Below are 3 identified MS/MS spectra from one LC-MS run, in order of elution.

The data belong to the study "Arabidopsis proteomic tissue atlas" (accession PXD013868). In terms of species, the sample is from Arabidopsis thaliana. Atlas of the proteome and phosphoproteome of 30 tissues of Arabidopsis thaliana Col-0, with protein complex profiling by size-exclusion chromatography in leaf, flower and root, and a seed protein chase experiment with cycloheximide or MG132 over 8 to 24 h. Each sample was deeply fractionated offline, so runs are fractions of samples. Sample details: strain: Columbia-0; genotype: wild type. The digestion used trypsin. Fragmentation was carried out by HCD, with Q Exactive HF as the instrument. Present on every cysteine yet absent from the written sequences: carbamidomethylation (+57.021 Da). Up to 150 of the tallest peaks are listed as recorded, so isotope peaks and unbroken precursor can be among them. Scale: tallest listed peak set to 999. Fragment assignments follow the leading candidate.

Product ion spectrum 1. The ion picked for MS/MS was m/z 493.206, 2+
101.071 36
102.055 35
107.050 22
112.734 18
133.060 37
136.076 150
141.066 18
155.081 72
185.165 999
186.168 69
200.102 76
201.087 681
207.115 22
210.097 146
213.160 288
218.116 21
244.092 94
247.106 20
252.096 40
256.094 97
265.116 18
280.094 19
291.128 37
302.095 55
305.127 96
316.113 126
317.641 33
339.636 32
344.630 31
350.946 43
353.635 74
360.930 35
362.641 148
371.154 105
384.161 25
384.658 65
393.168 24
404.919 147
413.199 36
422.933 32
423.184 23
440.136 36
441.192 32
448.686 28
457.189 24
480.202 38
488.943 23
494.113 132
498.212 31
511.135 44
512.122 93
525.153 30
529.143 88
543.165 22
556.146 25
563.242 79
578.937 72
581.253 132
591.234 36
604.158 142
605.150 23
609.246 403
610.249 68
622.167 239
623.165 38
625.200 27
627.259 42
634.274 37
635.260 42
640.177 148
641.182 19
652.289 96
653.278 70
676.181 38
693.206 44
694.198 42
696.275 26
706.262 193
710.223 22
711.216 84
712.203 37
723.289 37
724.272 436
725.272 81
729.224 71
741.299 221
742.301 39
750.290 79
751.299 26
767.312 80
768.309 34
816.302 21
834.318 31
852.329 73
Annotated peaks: 102.055 -> immonium E | 136.076 -> immonium Y | 317.641 -> y6++ | 563.242 -> y5 | 591.234 -> b6-H2O | 609.246 -> b6 | 610.249 -> b6 13C | 634.274 -> y6 | 706.262 -> b7-H2O | 724.272 -> b7 | 725.272 -> b7 13C
Best match: GMYAEGDSR
Match probability: 85%
Other candidates: other, probability 15%
Monoisotopic mass: 984.3971 Da; Observed mass: 984.397 Da

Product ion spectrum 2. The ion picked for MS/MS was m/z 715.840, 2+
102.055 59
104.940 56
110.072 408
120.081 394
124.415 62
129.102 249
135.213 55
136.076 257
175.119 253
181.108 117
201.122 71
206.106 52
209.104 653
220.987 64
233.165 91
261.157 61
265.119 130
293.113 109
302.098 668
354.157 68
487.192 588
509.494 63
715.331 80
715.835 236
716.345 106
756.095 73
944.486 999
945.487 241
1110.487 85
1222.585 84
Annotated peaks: 102.055 -> immonium E | 110.072 -> immonium H | 120.081 -> immonium F | 136.076 -> immonium Y | 175.119 -> y1 | 181.108 -> a2 | 209.104 -> b2 | 354.157 -> b3-H2O | 487.192 -> b4 | 715.835 -> p++ | 944.486 -> y8 | 945.487 -> y8 13C | 1222.585 -> y10
Best match: HAYDPPEEIFGR
Match probability: 90%
Monoisotopic mass: 1429.6626 Da; Observed mass: 1429.665 Da

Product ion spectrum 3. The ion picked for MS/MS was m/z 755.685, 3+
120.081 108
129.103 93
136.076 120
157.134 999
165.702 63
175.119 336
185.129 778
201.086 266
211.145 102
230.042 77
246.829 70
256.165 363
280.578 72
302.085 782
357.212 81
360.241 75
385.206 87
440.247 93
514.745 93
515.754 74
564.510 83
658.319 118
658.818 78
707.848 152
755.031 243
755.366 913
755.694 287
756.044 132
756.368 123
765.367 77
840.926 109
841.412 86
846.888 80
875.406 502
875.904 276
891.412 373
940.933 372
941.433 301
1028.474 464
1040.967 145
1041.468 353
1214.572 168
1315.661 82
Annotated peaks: 136.076 -> immonium Y | 157.134 -> a2 | 175.119 -> y1 | 185.129 -> b2 | 201.086 -> internal-AE | 256.165 -> b3 | 357.212 -> a4 | 385.206 -> b4 | 514.745 -> y9++ | 658.319 -> y12++ | 658.818 -> y12++ 13C | 707.848 -> y13++ | 765.367 -> y14++ | 846.888 -> y15++ | 875.406 -> y16++ | 875.904 -> y16++ 13C | 891.412 -> y8 | 940.933 -> y17++ | 941.433 -> y17++ 13C | 1028.474 -> y9 | 1040.967 -> y19++ | 1041.468 -> y19++ 13C | 1214.572 -> y11
Best match: ALAEMGYDVTSVHGNLTESDR
Match probability: 99%
Monoisotopic mass: 2264.0379 Da; Observed mass: 2264.033 Da